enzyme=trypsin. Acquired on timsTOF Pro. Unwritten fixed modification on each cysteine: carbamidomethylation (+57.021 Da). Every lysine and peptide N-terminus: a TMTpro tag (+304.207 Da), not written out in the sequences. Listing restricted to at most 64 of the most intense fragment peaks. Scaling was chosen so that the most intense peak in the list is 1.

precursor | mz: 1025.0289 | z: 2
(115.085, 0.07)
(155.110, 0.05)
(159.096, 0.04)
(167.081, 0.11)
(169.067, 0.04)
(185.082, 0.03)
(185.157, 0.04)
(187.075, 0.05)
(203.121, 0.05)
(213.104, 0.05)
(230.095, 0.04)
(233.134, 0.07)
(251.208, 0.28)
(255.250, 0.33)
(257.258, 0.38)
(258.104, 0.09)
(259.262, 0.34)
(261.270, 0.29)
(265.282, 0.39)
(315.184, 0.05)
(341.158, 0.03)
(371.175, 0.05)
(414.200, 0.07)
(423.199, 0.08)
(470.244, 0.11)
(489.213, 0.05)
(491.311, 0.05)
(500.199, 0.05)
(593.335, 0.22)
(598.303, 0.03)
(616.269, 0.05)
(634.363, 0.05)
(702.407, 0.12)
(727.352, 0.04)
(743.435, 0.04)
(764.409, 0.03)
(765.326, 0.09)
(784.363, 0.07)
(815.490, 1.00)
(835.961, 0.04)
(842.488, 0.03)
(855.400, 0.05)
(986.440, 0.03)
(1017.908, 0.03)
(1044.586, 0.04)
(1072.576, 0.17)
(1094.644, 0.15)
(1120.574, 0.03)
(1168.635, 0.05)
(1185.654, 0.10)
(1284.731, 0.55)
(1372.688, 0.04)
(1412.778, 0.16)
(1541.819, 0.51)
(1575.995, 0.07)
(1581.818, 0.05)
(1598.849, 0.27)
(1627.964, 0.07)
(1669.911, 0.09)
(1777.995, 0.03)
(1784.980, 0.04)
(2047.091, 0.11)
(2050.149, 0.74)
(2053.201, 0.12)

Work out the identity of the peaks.
y7: 765.326
b2: 491.311
b4: 702.407
b5: 815.490
b7: 1072.576
b8: 1185.654
b9: 1284.731
b10: 1412.778
b11: 1541.819
b12: 1598.849
b13: 1669.911
b8-NH3: 1168.635
b12-NH3: 1581.818
int(LPC): 371.175
int(PCIV): 470.244
int(PCIVQ): 598.303

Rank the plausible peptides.
#1 VSPNLPCIVQEGAMVM - 99%

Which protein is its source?
Pyrroline-5-carboxylate reductase 3 (H671_2g6372, A0A061IHT0), residues 144 to 159; the same sequence is also encoded elsewhere (other genes: 1).